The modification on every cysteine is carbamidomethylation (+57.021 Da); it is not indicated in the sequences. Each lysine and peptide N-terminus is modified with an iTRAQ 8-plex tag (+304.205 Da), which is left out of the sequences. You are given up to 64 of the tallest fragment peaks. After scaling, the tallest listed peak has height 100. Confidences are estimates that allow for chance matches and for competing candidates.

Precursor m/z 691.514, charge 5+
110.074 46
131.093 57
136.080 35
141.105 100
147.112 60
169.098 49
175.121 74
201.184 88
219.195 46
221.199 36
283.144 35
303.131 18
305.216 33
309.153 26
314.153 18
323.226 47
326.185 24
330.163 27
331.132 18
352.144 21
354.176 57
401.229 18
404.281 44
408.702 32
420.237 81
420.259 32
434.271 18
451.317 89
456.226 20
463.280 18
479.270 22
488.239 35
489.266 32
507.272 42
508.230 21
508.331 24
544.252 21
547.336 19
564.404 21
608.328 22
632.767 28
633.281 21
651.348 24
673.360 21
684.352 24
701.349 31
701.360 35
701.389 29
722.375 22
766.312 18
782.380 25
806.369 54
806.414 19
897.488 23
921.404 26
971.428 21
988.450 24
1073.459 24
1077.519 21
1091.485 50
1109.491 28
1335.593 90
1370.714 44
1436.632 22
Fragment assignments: y1 (175.121), PAAGG internal (354.176), y7^2+ (408.702), b1 (420.237), a2 (479.270), y4 (488.239), b2-H2O (489.266), b2 (507.272), y6-NH3 (684.352), y6 (701.360), y23^3+ (782.380), b5 (806.369), b6 (921.404), y9-NH3 (971.428), y9 (988.450), b8-H2O (1091.485), b8 (1109.491), y12 (1335.593)
Candidates:
* DSPSDDTSFPAAGGPANQVAFEGDDGRPSER (confidence 90%)
Mods: only the fixed ones
Formula: C137[13C]7H217N42[15N]O56
Backbone bonds with an ion: 11 of 30
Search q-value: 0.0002
From protein: Hyaluronan/mRNA-binding protein domain-containing protein (Ahy_B09g095376, A0A444XDN9)
Residues: 100-130

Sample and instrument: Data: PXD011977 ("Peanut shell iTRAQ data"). Organism of origin: Arachis hypogaea. Recorded for this sample: run type: fraction series; material: shell; extract: high-pH reversed-phase peptide fraction; itraq channels: mixed treatment conditions. Protein digestion was performed with trypsin. Note that the instrument was TripleTOF 5600.